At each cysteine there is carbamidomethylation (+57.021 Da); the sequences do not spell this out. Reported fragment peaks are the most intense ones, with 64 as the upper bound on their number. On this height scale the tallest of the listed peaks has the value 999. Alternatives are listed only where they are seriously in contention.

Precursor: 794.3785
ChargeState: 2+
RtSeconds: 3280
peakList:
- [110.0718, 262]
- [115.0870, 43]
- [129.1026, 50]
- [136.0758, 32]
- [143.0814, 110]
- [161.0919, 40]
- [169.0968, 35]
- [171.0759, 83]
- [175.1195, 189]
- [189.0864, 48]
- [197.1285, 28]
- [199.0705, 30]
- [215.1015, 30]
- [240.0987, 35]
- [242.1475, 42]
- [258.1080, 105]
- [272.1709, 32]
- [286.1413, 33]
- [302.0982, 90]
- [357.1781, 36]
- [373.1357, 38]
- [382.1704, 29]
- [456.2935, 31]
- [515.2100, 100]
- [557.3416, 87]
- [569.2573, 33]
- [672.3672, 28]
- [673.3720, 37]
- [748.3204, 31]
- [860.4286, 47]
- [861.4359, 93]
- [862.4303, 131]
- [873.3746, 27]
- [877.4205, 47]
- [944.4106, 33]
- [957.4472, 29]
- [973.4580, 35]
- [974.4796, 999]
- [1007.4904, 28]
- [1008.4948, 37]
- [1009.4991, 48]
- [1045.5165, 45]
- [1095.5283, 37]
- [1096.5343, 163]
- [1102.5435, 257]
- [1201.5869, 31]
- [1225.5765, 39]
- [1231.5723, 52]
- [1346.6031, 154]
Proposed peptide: AAVDEGAPPTIMMER - 99%
Modified residues: none; Monoisotopic mass: 1586.7433 Da; Explained intensity: 58%; Backbone bonds with an ion: 8 of 14; Precursor neutral mass: 1586.742 Da; Stretches of unproven order: P9-E14
Peak labels: 974.4796 [y8], 1102.5435 [y10], 175.1195 [y1], 1346.6031 [y12], 143.0814 [b2], 258.1080 [internal EGA], 302.0982 [internal DEG], 1231.5723 [y11], 877.4205 [y7], 1045.5165 [y9], 115.0870 [a2], 242.1475 [b3], 373.1357 [internal DEGA], 357.1781 [b4], 240.0987 [internal EGA-H2O], 169.0968 [internal AP], 286.1413 [internal AVD], 215.1015 [internal VD], 957.4472 [y8-NH3]
Likely interfering peptide: TSSSESFGMDTPLAR/2 at m/z 793.36, with 189.0864 [b2], 456.2935 [y4], 557.3416 [y5], 672.3672 [y6], 860.4286 [y8], 1007.4904 [y9]

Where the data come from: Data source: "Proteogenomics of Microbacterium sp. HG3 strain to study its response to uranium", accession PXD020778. Source organism: Microbacterium sp. Experimental condition: strain: HG3. Enzyme: trypsin. For these measurements the instrument was Q Exactive HF.